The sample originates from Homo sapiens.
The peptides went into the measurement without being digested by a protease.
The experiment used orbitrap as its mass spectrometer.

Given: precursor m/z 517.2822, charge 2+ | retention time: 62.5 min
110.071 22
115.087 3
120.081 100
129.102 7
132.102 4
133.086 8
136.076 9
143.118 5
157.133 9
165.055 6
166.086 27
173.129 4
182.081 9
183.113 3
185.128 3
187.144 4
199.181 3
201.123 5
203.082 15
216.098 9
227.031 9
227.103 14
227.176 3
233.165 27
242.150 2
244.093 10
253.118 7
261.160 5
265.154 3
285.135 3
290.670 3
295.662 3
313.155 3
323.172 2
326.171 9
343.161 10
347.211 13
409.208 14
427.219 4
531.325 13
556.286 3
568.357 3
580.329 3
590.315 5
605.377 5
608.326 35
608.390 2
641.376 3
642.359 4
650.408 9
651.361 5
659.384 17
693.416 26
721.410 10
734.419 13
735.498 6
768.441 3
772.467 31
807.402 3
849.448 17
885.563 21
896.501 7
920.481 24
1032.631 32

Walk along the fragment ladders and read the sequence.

With m/z 517.2822 and charge 2+, the precursor has a neutral mass of 1032.550 Da.

The y series is read from the C-terminus and starts from water plus a proton (19.018):
y1 166.086: +147.068 = F
y2 313.155: +147.069 = F
y ion 768.441: +455.286 = an unresolved gap
y ion 896.501: +128.060 = Q
From the last y ion to the intact peptide (MH+): 137.06 = H

b ions in order from the N-terminus, measured from a proton (1.007):
b ion 608.326: +607.319 = an unresolved gap
b ion 721.410: +113.084 = L/I
Going from the last b ion to the whole peptide (MH+ minus water): 294.14 = a gap consistent with F + F

Joining the ladders at b 608.326 and y 768.441: 342.20 = an unresolved gap

What the steps support is HQ[342.20]LFF; they leave the rest open. L stands for leucine or isoleucine, which have the same mass.

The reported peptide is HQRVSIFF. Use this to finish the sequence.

342.20 = RVS (calculated 342.202)
Peptide mass: 1032.550 Da (calculated).

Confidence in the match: high, 99%
What each peak is: 166.09 [y(1)], 313.16 [y(2)], 768.44 [y(6)], 896.50 [y(7)], 608.33 [b(5)], 721.41 [b(6)], 590.32 [b(5)-H2O], 295.66 [b(5)-H2O++], 580.33 [a(5)], 693.42 [a(6)], 110.07 [H immonium], 120.08 [F immonium]